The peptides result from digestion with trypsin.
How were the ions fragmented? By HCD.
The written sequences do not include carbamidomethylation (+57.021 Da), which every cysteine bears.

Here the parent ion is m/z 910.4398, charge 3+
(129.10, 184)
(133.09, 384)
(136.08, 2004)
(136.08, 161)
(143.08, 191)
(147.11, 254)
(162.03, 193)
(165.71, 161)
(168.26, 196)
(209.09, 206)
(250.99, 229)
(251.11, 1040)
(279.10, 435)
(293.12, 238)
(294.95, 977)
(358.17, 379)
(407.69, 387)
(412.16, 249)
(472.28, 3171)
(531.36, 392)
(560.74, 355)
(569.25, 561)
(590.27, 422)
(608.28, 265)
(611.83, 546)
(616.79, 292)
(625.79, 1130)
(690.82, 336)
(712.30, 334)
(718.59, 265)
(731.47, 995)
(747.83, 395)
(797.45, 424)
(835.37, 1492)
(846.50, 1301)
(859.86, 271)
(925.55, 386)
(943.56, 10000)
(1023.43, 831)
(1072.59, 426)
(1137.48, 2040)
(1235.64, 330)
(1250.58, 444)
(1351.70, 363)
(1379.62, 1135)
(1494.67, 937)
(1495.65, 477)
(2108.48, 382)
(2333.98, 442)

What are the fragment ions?
y1 +K = 147.11 | y5 = 531.36 | y7 +TV = 731.47 | y8 +N(deam) = 846.50 | y9 +P = 943.56 | y9^2 = 472.28 | y10 +E = 1072.59 | y11 +Y = 1235.64 | b2 +AA = 143.08 | b7 = 835.37 | b9 +ST = 1023.43 | b10 +N = 1137.48 | b10^2 = 569.25 | b11 +L = 1250.58 | b11^2 = 625.79 | b12 +E = 1379.62 | b13 +D = 1494.67 | b13^2 = 747.83 | y1-H2O = 129.10 | y9-H2O = 925.55 | b10-NH3^2 = 560.74 | b11-H2O^2 = 616.79 | int YD-CO = 251.11 | int YD = 279.10 | int YE = 293.12 | int LED = 358.17 | immonium Y = 136.08

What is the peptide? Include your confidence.
1. AAYDREESTNLEDYEPN(deam)TVASLLK | near certain

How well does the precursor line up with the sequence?
Theoretical m/z = 910.4311, thus error = +9.5 ppm.

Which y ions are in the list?
y1, y5, y7, y8, y9, y10 and y11.

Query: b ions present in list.
b2, b7, b9, b10, b11, b12 and b13.

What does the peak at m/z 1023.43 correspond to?
m/z 1023.43 corresponds to b9, i.e. the first 9 residues (AAYDREEST), charge 1+.